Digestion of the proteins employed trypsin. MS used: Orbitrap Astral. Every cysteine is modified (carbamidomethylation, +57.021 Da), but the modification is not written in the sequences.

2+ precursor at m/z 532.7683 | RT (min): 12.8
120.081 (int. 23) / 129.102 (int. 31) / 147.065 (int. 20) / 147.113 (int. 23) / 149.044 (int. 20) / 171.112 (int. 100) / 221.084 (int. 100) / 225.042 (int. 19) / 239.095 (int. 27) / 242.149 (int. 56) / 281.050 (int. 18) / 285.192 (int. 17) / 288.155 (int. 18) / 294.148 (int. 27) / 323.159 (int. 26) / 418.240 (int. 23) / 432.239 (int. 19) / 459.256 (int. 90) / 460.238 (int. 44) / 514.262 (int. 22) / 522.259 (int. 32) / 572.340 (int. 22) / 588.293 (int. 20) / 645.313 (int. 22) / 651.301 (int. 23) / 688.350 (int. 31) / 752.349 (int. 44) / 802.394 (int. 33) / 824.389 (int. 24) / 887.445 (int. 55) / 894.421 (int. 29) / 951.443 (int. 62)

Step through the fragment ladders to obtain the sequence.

Precursor (2+) at m/z 532.7683: neutral mass 1063.522 Da.

Take water plus a proton (19.018) as the start and read the y series from the C-terminus:
y1 147.113: +128.095 = K
y2 294.148: +147.035 = M(+15.99)
y4 522.259: +228.111 = a gap that could be D + L/I, or E + V, or M + P
y5 651.301: +129.042 = E
y6 752.349: +101.048 = T
y8 894.421: +142.072 = maybe A + A
y9 951.443: +57.022 = G
Last y ion to MH+: 113.09 = L/I

The b ions, taken from the N-terminus, build up from a proton (1.007):
b2 171.112: +170.105 = a gap that could be A + V, or G + L/I
b3 242.149: +71.037 = A

Given the precursor mass, the b ion at 242.149 and the y ion at 752.349 break bonds that are 71.04 apart: A

From these steps alone: LGAATE<228.111>M[Oxidation]K. Any L could be I.

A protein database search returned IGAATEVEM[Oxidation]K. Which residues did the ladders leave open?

VE accounts for the 228.111 gap (calc. 228.111).
Whole peptide: calculated 1063.522 Da, measured 1063.522.

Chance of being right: 0.99
Identified fragments: 129.102 y1-18, 147.113 y1, 171.112 b2, 242.149 b3, 294.148 y2, 522.259 y4, 651.301 y5, 688.350 y6-64, 752.349 y6, 887.445 y9-64, 894.421 y8, 951.443 y9